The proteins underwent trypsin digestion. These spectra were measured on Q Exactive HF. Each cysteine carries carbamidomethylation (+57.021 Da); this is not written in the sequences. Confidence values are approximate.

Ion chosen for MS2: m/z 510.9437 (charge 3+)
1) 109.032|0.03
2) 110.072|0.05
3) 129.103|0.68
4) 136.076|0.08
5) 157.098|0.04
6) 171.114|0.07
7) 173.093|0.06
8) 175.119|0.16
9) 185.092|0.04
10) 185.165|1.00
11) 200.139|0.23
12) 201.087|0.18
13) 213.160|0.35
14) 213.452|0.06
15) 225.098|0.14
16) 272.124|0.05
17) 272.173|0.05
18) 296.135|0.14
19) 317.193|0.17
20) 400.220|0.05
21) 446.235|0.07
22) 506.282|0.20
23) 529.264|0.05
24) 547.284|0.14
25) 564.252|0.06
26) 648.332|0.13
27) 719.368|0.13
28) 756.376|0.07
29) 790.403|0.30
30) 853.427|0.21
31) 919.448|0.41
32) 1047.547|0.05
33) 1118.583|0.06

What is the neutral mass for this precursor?
Take the m/z, subtract 1.00728, multiply what remains by 3, and you get 1529.809 Da.

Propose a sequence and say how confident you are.
IVAEAKEAATTEAAR
Match confidence: near certain
Next best: none in contention

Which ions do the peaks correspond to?
y_1+ at 175.119, y_3+ at 317.193, y_4+ at 446.235, y_5+ at 547.284, y_6+ at 648.332, y_7+ at 719.368, y_8+ at 790.403, y_9+ at 919.448, y_10+ at 1047.547, y_11+ at 1118.583, b_2+ at 213.160, a_2+ at 185.165, int. VA at 171.114, int. AT at 173.093, int. AK at 200.139, int. AE at 201.087, int. AEA at 272.124, int. AEAK at 400.220
Further peaks fit a co-eluting peptide: SHAPNGIPSYPHPR, charge 3, m/z 510.59; its peaks: b_2+ at 225.098, y_2+ at 272.173, b_3+ at 296.135, y_4+ at 506.282, b_6+ at 564.252, y_6+ at 756.376, y_7+ at 853.427